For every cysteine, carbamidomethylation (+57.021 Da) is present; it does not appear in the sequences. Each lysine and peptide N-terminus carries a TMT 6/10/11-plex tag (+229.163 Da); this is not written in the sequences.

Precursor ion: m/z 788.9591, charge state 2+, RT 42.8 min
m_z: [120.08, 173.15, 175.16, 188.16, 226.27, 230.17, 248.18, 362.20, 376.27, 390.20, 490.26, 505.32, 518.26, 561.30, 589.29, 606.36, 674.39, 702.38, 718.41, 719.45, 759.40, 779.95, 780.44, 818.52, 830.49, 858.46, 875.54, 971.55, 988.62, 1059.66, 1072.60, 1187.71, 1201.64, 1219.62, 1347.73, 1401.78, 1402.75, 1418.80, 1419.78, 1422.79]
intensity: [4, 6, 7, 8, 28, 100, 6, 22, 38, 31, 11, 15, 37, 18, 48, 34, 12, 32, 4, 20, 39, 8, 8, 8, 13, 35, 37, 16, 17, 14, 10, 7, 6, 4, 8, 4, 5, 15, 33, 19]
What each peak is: y1 +K at 376.27, y2 +E at 505.32, y3 +T at 606.36, y4 +I at 719.45, y5 +V at 818.52, y6 +G at 875.54, y7 +L at 988.62, y8 +A at 1059.66, y9 +Q at 1187.71, b1 +C at 390.20, b2 +Q at 518.26, b3 +A at 589.29, b4 +L at 702.38, b5 +G at 759.40, b6 +V at 858.46, b7 +I at 971.55, b8 +T at 1072.60, b9 +E at 1201.64, a1 at 362.20, a2 at 490.26, a3 at 561.30, a4 at 674.39, parent-H2O²⁺ at 779.95, parent-NH3²⁺ at 780.44, intact tag at 230.17
ID: CQALGVITEK
Confidence: 99%
Modifications: only the fixed ones | Calculated monoisotopic mass: 1575.9060 Da | Intensity explained: 79% | Bonds covered: 9 of 9 | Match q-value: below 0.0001 | Protein match: GTPase Era, mitochondrial (ERAL1, O75616) | Location: 150-159

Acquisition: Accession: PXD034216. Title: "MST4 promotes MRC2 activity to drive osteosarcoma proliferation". The sample material stems from Homo sapiens. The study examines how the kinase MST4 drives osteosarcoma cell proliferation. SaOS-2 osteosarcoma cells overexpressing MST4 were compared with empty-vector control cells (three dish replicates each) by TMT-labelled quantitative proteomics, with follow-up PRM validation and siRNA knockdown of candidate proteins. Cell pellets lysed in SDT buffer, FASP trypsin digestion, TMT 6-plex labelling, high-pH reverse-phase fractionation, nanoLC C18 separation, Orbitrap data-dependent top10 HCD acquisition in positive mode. Sample conditions: strain: SaOS-2; material: osteosarcoma cells; tmt mix: MST4 overexpression and empty vector control, three replicates each. Proteins were cut into peptides with trypsin. Instrument and fragmentation method: Orbitrap Fusion, HCD.